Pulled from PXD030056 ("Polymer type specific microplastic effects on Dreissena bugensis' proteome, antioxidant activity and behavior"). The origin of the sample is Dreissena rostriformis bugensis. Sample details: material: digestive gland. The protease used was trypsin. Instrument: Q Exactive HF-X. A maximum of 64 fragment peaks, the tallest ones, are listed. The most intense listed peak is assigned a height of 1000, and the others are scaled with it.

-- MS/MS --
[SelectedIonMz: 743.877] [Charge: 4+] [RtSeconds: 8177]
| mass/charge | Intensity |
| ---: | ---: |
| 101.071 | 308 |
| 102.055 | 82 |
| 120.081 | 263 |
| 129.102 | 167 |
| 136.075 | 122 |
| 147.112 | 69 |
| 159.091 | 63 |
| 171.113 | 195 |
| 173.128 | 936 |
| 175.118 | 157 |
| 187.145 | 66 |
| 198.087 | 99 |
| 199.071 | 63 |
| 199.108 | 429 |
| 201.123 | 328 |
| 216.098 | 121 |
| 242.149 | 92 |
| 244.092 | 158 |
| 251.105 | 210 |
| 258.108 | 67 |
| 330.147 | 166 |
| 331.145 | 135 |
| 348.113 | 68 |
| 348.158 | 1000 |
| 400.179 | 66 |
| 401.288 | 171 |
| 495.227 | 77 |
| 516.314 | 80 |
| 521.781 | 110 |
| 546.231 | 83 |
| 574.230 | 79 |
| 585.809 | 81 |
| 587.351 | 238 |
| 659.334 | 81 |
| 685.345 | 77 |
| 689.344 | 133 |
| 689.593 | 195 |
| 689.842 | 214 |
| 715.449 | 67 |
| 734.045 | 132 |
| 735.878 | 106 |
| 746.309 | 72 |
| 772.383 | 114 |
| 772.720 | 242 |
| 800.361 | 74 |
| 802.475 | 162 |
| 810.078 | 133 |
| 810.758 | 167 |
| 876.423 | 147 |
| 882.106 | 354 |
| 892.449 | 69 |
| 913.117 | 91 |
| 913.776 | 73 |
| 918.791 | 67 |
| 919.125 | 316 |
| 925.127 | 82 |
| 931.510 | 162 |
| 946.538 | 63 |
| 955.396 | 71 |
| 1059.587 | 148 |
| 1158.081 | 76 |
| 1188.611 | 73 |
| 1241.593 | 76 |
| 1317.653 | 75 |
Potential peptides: {"SLQSEIDNLREQLEEEQESKADLLR": 0.99}
Elemental formula: C123H206N36O49
Monoisotopic mass: 2971.4734 Da
Bonds covered: 15 of 24
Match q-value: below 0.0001
Neutral mass: 2971.479 Da
Order not shown by the fragments: S1-L2, S4-E5, N8-E14
Assigned peaks:
101.071,imm Q
102.055,imm E
173.128,a2
175.118,y1
201.123,b2
401.288,y3
516.314,y4
521.781,y9-NH3++
585.809,y10-H2O++
587.351,y5
659.334,y11++
715.449,y6
734.045,y18+++
772.383,y19+++
772.720,y19+++ 13C
802.475,y7
810.078,y20+++
882.106,y22+++
931.510,y8
1059.587,y9
1158.081,y19++
1188.611,y10
1317.653,y11